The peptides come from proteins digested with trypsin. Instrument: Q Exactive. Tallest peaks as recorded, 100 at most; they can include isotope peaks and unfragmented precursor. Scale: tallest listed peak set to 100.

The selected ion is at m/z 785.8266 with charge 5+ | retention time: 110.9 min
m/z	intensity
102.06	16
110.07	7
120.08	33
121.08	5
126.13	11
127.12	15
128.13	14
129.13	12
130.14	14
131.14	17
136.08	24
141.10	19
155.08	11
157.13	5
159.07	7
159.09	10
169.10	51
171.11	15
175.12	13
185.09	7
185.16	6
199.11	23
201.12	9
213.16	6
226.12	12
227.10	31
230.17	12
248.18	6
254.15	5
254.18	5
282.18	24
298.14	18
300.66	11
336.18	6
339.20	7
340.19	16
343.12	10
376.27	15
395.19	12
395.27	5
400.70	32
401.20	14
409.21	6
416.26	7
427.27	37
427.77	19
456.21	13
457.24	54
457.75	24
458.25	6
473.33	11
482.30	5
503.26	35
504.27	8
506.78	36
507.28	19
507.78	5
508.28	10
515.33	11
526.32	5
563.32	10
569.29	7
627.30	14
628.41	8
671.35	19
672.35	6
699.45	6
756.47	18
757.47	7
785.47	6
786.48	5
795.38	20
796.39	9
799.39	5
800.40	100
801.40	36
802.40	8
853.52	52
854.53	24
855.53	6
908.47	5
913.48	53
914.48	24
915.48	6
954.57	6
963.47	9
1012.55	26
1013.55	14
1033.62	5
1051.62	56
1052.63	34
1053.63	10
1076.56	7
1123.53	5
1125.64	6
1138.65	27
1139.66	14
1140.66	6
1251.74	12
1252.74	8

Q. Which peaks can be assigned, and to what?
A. 175.12 y1+ +R; 416.26 y3+ +QL; 515.33 y4+ +V; 628.41 y5+ +L; 699.45 y6+ +A; 756.47 y7+ +G; 853.52 y8+ +P; 427.27 y8++; 954.57 y9+ +T; 1051.62 y10+ +P; 526.32 y10++; 1138.65 y11+ +S; 1251.74 y12+ +L; 503.26 b3+ +(tmt)-DSA; 671.35 b5+ +PA; 800.40 b6+ +E; 913.48 b7+ +L; 1012.55 b8+ +V; 1125.64 b9+ +L; 1033.62 y10-H2O+; 226.12 int. PGA; 282.18 int. LPA; 298.14 int. PAE; 339.20 int. PGAL; 340.19 int. PEL; 395.19 int. PAPE; 395.27 int. PAIL; 401.20 int. ELSA; 508.28 int. PAPEL; 627.30 int. PELSAE; 102.06 Imm-E; 230.17 whole tag; 126.13 reporter; 127.12 reporter; 128.13 reporter; 129.13 reporter; 130.14 reporter; 131.14 reporter; 427.77 y8++ isotope; 504.27 b3+ isotope; 672.35 b5+ isotope; 757.47 y7+ isotope; 801.40 b6+ isotope; 802.40 b6+ 2nd isotope; 854.53 y8+ isotope; 855.53 y8+ 2nd isotope; 914.48 b7+ isotope; 915.48 b7+ 2nd isotope; 1013.55 b8+ isotope; 1052.63 y10+ isotope; 1053.63 y10+ 2nd isotope; 1139.66 y11+ isotope; 1140.66 y11+ 2nd isotope; 1252.74 y12+ isotope

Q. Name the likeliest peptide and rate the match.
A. (tmt)-DSAPAELVLSDGTLPAPELSAEPAILSPTPGALVQLR (confidence 90%)